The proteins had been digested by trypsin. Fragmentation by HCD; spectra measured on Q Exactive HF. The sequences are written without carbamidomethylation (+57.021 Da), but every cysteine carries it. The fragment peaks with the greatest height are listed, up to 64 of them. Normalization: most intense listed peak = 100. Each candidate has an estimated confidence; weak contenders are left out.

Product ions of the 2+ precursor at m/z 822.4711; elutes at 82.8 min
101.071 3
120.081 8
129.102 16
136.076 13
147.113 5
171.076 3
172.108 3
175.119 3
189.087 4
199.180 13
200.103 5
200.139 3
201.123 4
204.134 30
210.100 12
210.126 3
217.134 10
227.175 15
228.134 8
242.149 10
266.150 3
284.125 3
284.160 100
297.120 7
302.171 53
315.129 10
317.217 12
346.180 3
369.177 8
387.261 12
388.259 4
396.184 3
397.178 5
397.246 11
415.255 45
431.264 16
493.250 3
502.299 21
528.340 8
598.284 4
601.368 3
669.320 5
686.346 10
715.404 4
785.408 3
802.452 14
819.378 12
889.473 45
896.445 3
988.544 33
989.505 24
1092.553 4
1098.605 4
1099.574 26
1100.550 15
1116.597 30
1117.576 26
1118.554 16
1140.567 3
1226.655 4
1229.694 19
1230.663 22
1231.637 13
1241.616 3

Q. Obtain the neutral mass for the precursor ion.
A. The expression (m/z − 1.00728) × 2 evaluates to 1642.928 Da.

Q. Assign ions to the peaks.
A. y1 (147.113); y2 (204.134); y3 (317.217); y4 (431.264); y5 (502.299); y6 (601.368); y7 (715.404); y9 (889.473); y10 (988.544); y11 (1116.597); y12 (1229.694); b2 (189.087); b3 (302.171); b4 (415.255); b5 (528.340); y1-H2O (129.102); y8-NH3 (785.408); y11-NH3 (1099.574); b2-H2O (171.076); b3-H2O (284.160); b4-H2O (397.246); a4 (387.261); int LL-CO (199.180); int QV-CO (200.139); int LL (227.175); int QV (228.134); int IQ (242.149); immonium Q (101.071)

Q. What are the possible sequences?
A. STLLIQVSSNVANLGK
Certainty: 99%

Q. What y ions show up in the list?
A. y1, y2, y3, y4, y5, y6, y7, y9, y10, y11 and y12.